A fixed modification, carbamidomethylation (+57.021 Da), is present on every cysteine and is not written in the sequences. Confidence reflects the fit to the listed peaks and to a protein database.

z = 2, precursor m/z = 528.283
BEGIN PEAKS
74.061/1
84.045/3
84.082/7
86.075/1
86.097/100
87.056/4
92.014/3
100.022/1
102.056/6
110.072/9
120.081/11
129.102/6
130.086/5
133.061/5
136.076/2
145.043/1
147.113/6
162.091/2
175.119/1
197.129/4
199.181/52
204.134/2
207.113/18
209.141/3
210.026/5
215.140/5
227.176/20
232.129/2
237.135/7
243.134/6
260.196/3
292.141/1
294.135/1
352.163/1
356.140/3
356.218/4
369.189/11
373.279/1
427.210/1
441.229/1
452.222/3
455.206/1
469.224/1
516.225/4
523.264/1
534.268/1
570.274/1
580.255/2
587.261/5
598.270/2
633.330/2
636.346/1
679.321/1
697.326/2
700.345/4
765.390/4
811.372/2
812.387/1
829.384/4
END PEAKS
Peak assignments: 84.045 = imm E-H2O, 86.097 = imm L/I, 87.056 = imm N, 102.056 = imm E, 110.072 = imm H, 133.061 = y1, 199.181 = a2, 209.141 = int(HV-CO), 215.140 = int(LE-CO), 227.176 = b2, 232.129 = y2, 237.135 = int(HV), 243.134 = int(LE), 294.135 = y5 2+, 352.163 = y3-NH3, 356.140 = int(AM[+15.9949]H), 356.218 = b3, 369.189 = y3, 452.222 = y4-CH4SO, 455.206 = int(AM[+15.9949]HV), 469.224 = int(LAM[+15.9949]H), 516.225 = y4, 523.264 = y5-CH4SO, 587.261 = y5, 636.346 = y6-CH4SO, 700.345 = y6, 765.390 = y7-CH4SO, 811.372 = y7-H2O, 829.384 = y7
Ranked matches: {"LLELAM[+15.9949]HVN": "firm, 99%"}
Mods: oxidation on M6 | Formula: C46H78N12O14S | Share of listed intensity explained: 74% | Bonds covered: 7 of 8 | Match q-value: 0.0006 | Observed mass: 1054.551 Da | Peptide ends: one end was not made by the enzyme

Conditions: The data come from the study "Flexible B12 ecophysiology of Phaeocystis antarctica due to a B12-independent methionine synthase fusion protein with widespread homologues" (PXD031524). The origin of the sample is Phaeocystis antarctica. Proteins were subjected to digestion with trypsin. Spectrometer: Q Exactive.